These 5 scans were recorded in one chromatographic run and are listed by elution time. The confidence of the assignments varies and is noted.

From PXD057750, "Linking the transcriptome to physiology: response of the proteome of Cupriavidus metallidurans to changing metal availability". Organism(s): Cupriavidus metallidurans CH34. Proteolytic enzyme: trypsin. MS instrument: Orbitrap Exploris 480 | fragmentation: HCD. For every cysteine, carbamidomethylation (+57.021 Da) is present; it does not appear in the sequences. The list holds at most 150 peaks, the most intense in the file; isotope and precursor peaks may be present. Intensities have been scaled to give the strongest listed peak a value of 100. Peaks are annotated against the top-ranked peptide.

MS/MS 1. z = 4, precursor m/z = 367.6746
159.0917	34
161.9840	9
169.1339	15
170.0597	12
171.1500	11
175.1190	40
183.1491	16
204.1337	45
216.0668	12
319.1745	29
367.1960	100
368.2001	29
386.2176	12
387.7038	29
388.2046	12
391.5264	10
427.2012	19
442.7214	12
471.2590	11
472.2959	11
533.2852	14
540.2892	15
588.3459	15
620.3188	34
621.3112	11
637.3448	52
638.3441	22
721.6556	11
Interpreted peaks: 175.12 y1, 427.20 y3, 540.29 y4, 637.34 y5, 319.17 y5++, 387.70 y6++, 620.32 y5-NH3, 159.09 imm. W, 388.20 y6++ isotope, 638.34 y5 isotope
Possible sequences:
* NYETWHPLHDR (confidence 99%)
Modifications: none
Elemental formula: C66H90N20O19
Share of listed intensity explained: 45%
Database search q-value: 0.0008
Protein: Ornithine carbamoyltransferase (argF, Q1LJA1)

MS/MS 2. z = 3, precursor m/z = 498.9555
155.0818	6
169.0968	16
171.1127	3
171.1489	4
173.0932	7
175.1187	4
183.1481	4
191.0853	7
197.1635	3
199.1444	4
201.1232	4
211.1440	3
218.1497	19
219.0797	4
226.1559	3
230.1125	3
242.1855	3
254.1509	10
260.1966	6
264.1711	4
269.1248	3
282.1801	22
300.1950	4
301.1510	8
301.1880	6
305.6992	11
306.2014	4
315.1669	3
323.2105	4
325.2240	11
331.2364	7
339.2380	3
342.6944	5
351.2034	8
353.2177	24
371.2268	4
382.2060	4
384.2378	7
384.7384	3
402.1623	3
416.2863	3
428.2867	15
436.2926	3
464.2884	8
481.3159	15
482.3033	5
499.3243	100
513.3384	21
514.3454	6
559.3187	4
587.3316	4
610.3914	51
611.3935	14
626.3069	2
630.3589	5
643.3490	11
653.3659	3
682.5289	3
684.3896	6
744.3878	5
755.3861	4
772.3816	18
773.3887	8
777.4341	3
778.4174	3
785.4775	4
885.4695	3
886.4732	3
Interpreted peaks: 260.20 y2, 416.29 y4, 513.34 y5, 610.39 y6, 305.70 y6++, 242.19 b2, 772.38 b7, 885.47 b8, 325.22 b3-H2O, 744.39 a7, 254.15 int(PGV), 351.20 int(PPGV), 402.16 int(TQGD), 464.29 int(PPGVI), 306.20 y6++ isotope, 514.35 y5 isotope, 611.39 y6 isotope, 773.39 b7 isotope, 886.47 b8 isotope
Possible sequences:
* KLTQGDELPPGVIK (confidence 99%)
Modifications: none
Elemental formula: C67H115N17O21
Share of listed intensity explained: 33%
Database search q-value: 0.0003
Protein: DNA-directed RNA polymerase subunit beta (rpoB, Q1LI20)

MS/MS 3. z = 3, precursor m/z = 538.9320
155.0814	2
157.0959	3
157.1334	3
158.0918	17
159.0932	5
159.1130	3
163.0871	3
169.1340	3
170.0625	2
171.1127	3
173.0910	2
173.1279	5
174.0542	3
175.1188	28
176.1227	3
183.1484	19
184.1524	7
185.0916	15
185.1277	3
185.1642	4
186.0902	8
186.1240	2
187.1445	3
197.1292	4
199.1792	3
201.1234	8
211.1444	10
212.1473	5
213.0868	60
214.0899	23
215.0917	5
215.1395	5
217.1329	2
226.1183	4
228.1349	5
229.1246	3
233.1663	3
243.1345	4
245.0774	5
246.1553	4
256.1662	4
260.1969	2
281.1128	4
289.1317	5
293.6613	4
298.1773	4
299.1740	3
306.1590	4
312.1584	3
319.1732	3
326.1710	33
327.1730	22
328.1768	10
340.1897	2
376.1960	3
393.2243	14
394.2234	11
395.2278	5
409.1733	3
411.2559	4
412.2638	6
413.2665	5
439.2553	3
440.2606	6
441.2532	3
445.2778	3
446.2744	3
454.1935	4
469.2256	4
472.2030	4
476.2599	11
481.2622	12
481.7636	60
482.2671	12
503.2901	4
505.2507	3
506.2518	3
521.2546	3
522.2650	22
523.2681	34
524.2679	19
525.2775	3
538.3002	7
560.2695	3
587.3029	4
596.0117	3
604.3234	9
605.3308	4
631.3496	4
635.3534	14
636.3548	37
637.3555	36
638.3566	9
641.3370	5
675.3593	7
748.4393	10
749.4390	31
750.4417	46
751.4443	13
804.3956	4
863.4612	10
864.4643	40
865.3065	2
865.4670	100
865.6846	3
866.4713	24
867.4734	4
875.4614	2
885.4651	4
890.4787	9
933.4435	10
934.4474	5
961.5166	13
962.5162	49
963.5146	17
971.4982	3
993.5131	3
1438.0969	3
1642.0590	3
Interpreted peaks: 175.12 y1, 306.16 y2, 476.26 y4, 604.32 y5, 675.36 y6, 804.40 y7, 933.44 y8, 245.08 b2, 472.20 b4, 158.09 y1-NH3, 289.13 y2-NH3, 454.19 b4-H2O, 159.09 y1-NH3 isotope, 176.12 y1 isotope, 605.33 y5 isotope, 934.45 y8 isotope
Possible sequences:
* EDLNPLEEAQGIMR (confidence 90%)
Modifications: none
Elemental formula: C67H111N19O25S
Share of listed intensity explained: 10%
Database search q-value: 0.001
Protein: Exonuclease involved in chromosome partitioning ParB (parB, Q1LHK1)

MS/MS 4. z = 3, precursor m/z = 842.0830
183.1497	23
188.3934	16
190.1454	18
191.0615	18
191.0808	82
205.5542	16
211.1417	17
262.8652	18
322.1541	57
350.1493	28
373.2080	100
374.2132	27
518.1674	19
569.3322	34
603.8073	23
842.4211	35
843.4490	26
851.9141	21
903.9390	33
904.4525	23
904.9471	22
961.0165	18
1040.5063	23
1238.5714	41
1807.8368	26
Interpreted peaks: 373.21 y3, 569.33 y5, 903.94 y16++, 350.15 b2, 322.15 a2, 374.21 y3 isotope
Possible sequences:
* YWGTPIPLIHCDSCGVVPVPEK (confidence 60%)

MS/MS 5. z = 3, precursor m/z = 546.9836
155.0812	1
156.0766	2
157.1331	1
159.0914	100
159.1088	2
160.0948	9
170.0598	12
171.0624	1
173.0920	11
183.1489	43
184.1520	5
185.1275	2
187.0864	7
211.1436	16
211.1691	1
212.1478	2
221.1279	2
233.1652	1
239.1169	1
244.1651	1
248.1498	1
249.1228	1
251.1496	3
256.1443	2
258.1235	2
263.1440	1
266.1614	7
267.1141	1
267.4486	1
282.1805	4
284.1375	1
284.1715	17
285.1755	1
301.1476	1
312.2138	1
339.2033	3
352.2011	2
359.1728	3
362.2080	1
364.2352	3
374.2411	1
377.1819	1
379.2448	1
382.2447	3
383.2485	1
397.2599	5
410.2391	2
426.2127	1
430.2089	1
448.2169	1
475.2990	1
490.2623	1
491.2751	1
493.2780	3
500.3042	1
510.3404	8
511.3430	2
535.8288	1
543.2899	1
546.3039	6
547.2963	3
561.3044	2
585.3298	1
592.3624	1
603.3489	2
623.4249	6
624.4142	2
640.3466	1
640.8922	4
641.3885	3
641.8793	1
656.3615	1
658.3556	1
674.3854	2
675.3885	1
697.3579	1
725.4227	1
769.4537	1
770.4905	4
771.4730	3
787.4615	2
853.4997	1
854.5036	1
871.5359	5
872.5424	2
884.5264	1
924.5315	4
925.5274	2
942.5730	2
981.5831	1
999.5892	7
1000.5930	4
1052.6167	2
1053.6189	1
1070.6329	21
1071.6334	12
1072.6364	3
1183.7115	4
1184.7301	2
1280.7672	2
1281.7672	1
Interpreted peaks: 284.17 y2, 397.26 y3, 510.34 y4, 623.42 y5, 312.21 y5++, 770.49 y6, 871.54 y7, 942.57 y8, 999.59 y9, 500.30 y9++, 1070.63 y10, 535.83 y10++, 1183.71 y11, 592.36 y11++, 1280.77 y12, 640.89 y12++, 769.45 y14++, 173.09 b2, 359.17 b3, 640.35 b6, 697.36 b7, 266.16 y2-H2O, 379.24 y3-H2O, 981.58 y9-H2O, 1052.62 y10-H2O, 725.42 y13-NH3++, 155.08 b2-H2O, 157.13 int(IA-CO), 183.15 int(PI-CO), 185.13 int(IA), 211.14 int(PI), 221.13 int(TF-CO), 249.12 int(TF), 251.15 int(LH), 256.14 int(WP-CO), 258.12 int(AW), 282.18 int(PIA), 284.14 int(WP), 339.20 int(PIAG), 362.21 int(TFI), 364.24 int(LLH), 374.24 int(FIL), 377.18 int(GATF), 410.24 int(PIAGA), 159.09 imm. W, 160.09 imm. W isotope, 184.15 int(PI-CO) isotope, 212.15 int(PI) isotope, 285.18 y2 isotope, 511.34 y4 isotope, 641.39 y12++ isotope, 872.54 y7 isotope, 1000.59 y9 isotope, 1053.62 y10-H2O isotope, 1071.63 y10 isotope, 1072.64 y10 2nd isotope, 1281.77 y12 isotope
Possible sequences:
* TAWPIAGATFILLHK (confidence 99%)
Modifications: none
Elemental formula: C80H123N19O18
Share of listed intensity explained: 80%
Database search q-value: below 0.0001
Protein: Phosphate-binding protein PstS (pstS, Q1LLB2)